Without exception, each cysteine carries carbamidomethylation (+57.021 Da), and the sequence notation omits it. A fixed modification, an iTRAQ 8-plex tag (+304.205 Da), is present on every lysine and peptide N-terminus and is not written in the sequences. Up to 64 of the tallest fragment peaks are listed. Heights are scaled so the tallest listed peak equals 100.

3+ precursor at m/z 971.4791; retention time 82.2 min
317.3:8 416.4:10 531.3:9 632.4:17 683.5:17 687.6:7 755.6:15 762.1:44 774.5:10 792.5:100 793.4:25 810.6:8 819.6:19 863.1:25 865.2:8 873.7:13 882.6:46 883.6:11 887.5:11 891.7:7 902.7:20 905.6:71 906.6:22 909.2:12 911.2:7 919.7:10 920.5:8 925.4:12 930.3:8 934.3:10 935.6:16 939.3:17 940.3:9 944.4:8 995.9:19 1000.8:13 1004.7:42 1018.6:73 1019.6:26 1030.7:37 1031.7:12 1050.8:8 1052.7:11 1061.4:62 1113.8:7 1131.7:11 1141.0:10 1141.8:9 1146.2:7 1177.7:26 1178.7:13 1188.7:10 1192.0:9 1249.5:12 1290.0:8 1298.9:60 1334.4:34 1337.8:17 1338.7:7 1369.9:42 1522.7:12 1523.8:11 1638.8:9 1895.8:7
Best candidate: TTTFFQFCNADSGILLCTDVAAR, probability 0.99
Backbone bonds with an ion: 18 of 22
Protein match: ATP-dependent RNA helicase (Ddx18, Q5XHY0)
Annotated peaks:
317.3 8 y3
416.4 10 y4
531.3 9 y5
632.4 17 y6
683.5 17 none
687.6 7 none
755.6 15 b4
762.1 44 b10^2
774.5 10 y7-18
792.5 100 y7
793.4 25 y7 isotope
810.6 8 b11-18^2
819.6 19 b11^2
863.1 25 b12^2
865.2 8 none
873.7 13 none
882.6 46 b13-18^2
883.6 11 none
887.5 11 y8-18
891.7 7 b13^2
902.7 20 b5
905.6 71 y8
906.6 22 y8 isotope
909.2 12 none
911.2 7 none
919.7 10 none
920.5 8 none
925.4 12 none
930.3 8 none
934.3 10 none
935.6 16 none
939.3 17 b14-18^2
940.3 9 none
944.4 8 none
995.9 19 b15-18^2
1000.8 13 none
1004.7 42 b15^2
1018.6 73 y9
1019.6 26 y9 isotope
1030.7 37 b6
1031.7 12 b6 isotope
1050.8 8 none
1052.7 11 none
1061.4 62 b16^2
1113.8 7 y10-18
1131.7 11 y10
1141.0 10 b17^2
1141.8 9 none
1146.2 7 none
1177.7 26 b7
1178.7 13 b7 isotope
1188.7 10 y11
1192.0 9 b18^2
1249.5 12 b19^2
1290.0 8 b20-18^2
1298.9 60 b20^2
1334.4 34 b21^2
1337.8 17 b8
1338.7 7 b8 isotope
1369.9 42 b22^2
1522.7 12 b10
1523.8 11 b10 isotope
1638.8 9 none
1895.8 7 none

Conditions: The biological material was derived from Rattus rattus. The sample: material: INS-1E insulinoma cells; strain: INS-1E. Proteins were proteolysed with trypsin. Instrument used: LTQ Orbitrap Velos. Fragmentation used: CID. Fragment tolerance: 0.5 m/z.